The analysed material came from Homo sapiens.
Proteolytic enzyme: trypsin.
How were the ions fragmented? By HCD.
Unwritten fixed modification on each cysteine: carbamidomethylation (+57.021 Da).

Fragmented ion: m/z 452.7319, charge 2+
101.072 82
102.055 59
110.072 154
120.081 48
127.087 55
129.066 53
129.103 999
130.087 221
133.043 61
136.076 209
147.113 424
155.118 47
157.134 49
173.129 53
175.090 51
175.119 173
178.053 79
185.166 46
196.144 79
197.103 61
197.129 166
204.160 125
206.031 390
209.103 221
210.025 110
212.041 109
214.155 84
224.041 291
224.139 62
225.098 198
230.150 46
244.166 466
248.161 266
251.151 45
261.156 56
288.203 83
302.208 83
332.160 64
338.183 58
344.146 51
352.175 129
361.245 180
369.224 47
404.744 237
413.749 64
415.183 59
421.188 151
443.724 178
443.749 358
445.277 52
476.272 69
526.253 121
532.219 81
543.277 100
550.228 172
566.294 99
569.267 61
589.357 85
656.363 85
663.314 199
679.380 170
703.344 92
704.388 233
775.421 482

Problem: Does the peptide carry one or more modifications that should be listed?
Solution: No reportable modification.

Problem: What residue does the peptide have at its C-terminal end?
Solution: K = lysine.

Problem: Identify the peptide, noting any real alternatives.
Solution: QLLECNK, very high

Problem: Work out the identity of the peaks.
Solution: 101.072 is a1+, 102.055 is immonium E, 129.103 is y1-H2O+, 130.087 is y1-NH3+, 133.043 is immonium C(cam), 147.113 is y1+, 214.155 is a2+, 224.139 is b2-H2O+, 261.156 is y2+, 332.160 is y5++, 421.188 is y3+, 443.724 is parent-H2O++, 532.219 is y4-H2O+, 550.228 is y4+, 663.314 is y5+